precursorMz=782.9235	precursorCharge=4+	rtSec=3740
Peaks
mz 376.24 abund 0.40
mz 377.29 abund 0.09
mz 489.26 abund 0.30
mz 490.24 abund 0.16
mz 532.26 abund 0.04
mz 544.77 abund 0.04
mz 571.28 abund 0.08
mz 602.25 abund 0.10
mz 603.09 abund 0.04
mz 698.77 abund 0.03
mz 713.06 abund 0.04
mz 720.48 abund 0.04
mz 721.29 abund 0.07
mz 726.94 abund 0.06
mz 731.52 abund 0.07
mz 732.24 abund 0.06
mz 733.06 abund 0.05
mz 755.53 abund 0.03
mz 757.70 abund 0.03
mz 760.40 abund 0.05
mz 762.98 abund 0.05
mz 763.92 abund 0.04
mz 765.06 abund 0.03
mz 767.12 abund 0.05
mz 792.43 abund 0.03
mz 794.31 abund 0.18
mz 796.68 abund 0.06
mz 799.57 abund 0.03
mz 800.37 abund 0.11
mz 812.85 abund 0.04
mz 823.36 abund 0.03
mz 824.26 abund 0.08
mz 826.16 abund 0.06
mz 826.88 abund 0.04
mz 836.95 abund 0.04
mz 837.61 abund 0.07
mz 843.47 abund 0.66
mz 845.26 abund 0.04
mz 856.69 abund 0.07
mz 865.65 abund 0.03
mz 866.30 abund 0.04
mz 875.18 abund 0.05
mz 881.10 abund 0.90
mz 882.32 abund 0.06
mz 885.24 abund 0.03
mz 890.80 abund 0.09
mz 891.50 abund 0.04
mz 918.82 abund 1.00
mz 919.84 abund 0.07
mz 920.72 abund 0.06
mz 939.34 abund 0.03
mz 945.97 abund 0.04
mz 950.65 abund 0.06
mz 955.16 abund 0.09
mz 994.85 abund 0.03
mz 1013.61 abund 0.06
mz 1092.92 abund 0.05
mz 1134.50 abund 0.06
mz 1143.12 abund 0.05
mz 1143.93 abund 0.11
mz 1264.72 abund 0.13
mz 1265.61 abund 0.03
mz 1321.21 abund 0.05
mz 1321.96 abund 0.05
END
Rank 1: [TMT6plex]-VNNVVWDLDRPLEEDC[Carbamidomethyl]TLELLK[TMT6plex] [very high, 99%]
Modifications: a TMT 6/10/11-plex tag on the N-terminus, carbamidomethylation on C16 and a TMT 6/10/11-plex tag on K22
Calculated mass: 3127.6629 Da
Error: +0.6 ppm
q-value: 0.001
Protein match: Threonine--tRNA ligase 1, cytoplasmic (TARS1, P26639)
Position in protein: 122-143
Species: Homo sapiens
Measured neutral mass: 3127.665 Da
Stretches of unproven order: V1-V5, W6-E13, D15-T17
Fragment annotation: {"376.24": "y1", "377.29": "y1 13C", "489.26": "y2", "602.25": "y3", "603.09": "y3 13C", "731.52": "y4", "755.53": "b5", "890.80": "b13^2+", "955.16": "b14^2+", "1143.12": "b17^2+"}

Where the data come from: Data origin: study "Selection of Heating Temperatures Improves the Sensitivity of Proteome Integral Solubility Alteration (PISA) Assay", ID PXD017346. The biological material was derived from Homo sapiens. The peptides result from digestion with trypsin. Tandem mass spectra were obtained on Orbitrap Fusion by means of CID fragmentation. Fragment m/z values are accurate only to about 0.5.